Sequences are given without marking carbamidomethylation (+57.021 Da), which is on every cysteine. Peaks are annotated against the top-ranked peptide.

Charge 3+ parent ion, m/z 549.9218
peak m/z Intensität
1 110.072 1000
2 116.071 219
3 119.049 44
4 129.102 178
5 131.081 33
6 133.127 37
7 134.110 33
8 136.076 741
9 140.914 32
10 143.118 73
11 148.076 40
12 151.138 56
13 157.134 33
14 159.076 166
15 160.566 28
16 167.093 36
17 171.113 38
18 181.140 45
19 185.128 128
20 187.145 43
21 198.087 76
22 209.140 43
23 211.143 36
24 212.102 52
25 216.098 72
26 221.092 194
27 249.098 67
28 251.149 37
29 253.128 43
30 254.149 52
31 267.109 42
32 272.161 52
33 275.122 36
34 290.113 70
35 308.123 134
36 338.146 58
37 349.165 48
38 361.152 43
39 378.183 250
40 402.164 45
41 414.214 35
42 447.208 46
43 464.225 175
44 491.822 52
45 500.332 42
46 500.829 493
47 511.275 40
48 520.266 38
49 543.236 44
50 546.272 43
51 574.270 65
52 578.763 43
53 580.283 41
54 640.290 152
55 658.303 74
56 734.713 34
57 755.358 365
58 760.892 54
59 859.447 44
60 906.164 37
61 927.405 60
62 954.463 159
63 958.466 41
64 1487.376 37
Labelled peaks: y1 +P (116.071) | y2 +H (253.128) | y4 +PN (464.225) | y6 +GH (658.303) | y7 +P (755.358) | y7++ (378.183) | y9 +GD (927.405) | y11++ +SA (543.236) | y12++ +A (578.763) | b2 +YG (221.092) | b3 +S (308.123) | y3-H2O (349.165) | b3-H2O (290.113) | b4-H2O (361.152) | int. SA-CO (131.081) | int. AL-CO (157.134) | int. SA (159.076) | int. AL (185.128) | int. GSA-H2O (198.087) | int. PN (212.102) | int. GSA (216.098) | int. SAL-H2O (254.149) | int. SAL (272.161) | int. PGHPNH (640.290) | imm(H) (110.072) | imm(Y) (136.076)
Possible sequences:
1) YGSALASAGDPGHPNHP [high, 99%]
Formula: C71H102N22O24
Calculated monoisotopic mass: 1646.7437 Da
Precursor error: -0.1 ppm
Explained intensity: 65%
Protein: E3 ubiquitin-protein ligase UBR5 (UBR5, O95071)
Neutral mass: 1646.744 Da
Order not shown by the fragments: Y1-G2, A4-L5, S7-A8, G9-D10, G12-H13, P14-N15

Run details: The sample was prepared from Homo sapiens. The sample: material: cultured cells; method: SILAC triplex (light, medium, heavy), Q Exactive HCD DDA; mixed cell types: embryonic stem cells, embryonic stem cell-derived MSC, bone marrow-derived MSC; extract: cytosolic protein fraction; fraction: 7. Peptides were fragmented with HCD.